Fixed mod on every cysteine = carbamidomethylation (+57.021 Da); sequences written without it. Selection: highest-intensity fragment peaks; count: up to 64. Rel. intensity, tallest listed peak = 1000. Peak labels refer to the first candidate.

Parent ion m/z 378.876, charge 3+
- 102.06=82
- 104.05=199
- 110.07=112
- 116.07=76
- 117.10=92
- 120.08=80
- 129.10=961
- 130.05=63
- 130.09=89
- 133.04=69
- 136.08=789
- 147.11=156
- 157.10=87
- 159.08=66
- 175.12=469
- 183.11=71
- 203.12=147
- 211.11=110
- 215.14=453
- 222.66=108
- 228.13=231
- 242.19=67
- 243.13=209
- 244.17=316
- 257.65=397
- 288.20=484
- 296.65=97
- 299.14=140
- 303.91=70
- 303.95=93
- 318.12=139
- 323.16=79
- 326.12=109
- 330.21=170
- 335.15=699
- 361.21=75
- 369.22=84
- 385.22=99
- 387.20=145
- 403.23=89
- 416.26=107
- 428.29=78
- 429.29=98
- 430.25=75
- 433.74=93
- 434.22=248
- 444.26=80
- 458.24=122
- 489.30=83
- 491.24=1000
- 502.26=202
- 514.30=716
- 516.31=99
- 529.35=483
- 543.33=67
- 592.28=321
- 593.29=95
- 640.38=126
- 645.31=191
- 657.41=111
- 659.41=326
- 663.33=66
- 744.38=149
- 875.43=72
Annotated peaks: 175.12 y1 +R, 335.15 y2 +C, 434.22 y3 +V, 491.24 y4 +G, 296.65 y5^2+ +T, 663.33 y6 +A, 242.19 b2 +IK, 543.33 b5 +MVA, 318.12 y2-NH3, 645.31 y6-H2O, 323.16 y6-H2O^2+, 744.38 y7-H2O, 875.43 y8-H2O, 502.26 y9-H2O^2+, 104.05 M immonium, 133.04 C(cam) immonium
Call: IKMVATGVCR - 0.99
PTMs: only the fixed ones | Molecular formula: C47H87N15O13S2 | Theoretical neutral mass: 1133.6049 Da | Cleavages seen: 7 of 9 | Measured neutral mass: 1133.606 Da

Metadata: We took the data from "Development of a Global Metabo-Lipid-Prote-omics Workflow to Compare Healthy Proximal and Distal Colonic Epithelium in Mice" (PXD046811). Derived from Mus musculus. MTBE/MeOH/NH4Cl extraction; protein pellet lysed in urea, reduced, alkylated, trypsin digested, C18 desalted; nanoLC Q Exactive HF-X, DDA, positive mode. Recorded for this sample: genotype: wild type; health: healthy. The proteins were cleaved with trypsin. Acquisition details: instrument Q Exactive HF-X, fragmentation HCD.